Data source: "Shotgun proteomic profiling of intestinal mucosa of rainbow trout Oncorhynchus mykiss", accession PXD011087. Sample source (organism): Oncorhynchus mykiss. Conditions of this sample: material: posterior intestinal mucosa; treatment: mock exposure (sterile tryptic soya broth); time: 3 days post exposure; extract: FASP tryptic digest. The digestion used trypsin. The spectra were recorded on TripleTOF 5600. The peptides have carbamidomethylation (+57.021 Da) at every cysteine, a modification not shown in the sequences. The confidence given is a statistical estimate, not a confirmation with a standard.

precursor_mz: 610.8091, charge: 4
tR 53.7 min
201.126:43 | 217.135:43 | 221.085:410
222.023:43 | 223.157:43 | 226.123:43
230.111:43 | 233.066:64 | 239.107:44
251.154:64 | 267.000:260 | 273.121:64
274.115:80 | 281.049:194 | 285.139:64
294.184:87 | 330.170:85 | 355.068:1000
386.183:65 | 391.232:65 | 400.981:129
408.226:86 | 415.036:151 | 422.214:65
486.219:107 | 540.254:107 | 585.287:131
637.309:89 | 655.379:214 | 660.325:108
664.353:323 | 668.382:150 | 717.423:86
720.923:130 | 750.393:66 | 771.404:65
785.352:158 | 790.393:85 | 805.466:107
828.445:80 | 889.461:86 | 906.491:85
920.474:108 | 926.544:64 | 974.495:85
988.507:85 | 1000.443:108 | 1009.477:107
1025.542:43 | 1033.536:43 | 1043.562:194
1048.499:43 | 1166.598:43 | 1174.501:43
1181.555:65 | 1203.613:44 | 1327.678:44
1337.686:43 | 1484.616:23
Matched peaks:
664.353,y11(2+)
1043.562,y8
785.352,b7
668.382,y5
585.287,b5
1000.443,b9
486.219,b4
294.184,y2
408.226,y3
889.461,y7-17
906.491,y7
828.445,y14(2+)
386.183,int(THF)
422.214,int(GHQV)
771.404,y13(2+)
1327.678,y11
1025.542,y8-18
1033.536,y18-17(2+)
Call: YGHQVAENTIGNIHTHFINFK (very strong, 99%)
Mods: none | Elemental formula: C111H162N32O31 | Theoretical neutral mass: 2439.2084 Da | Precursor error: -0.4 ppm | Bonds covered: 11 of 20 | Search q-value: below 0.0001 | Neutral mass: 2439.207 Da | Order not shown by the fragments: Y1-Q4, A6-E7, G11-I13, T15-H16, F17-I18, F20-K21